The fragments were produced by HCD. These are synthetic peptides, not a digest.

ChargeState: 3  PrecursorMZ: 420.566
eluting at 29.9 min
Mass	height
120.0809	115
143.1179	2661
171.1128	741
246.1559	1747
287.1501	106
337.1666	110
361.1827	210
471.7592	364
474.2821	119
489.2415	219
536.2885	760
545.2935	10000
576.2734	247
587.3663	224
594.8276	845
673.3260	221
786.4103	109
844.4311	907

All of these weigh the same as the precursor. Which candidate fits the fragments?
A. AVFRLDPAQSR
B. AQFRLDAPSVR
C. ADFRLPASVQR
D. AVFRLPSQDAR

The answer is D, AVFRLPSQDAR.

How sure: 99%
Labelled peaks: y2 at 246.1559; y3 at 361.1827; y4 at 489.2415; y5 at 576.2734; y6 at 673.3260; y6²⁺ at 337.1666; y7 at 786.4103; y8²⁺ at 471.7592; y9²⁺ at 545.2935; y10²⁺ at 594.8276; b2 at 171.1128; b4 at 474.2821; b5 at 587.3663; y9-H2O²⁺ at 536.2885; a2 at 143.1179; imm F at 120.0809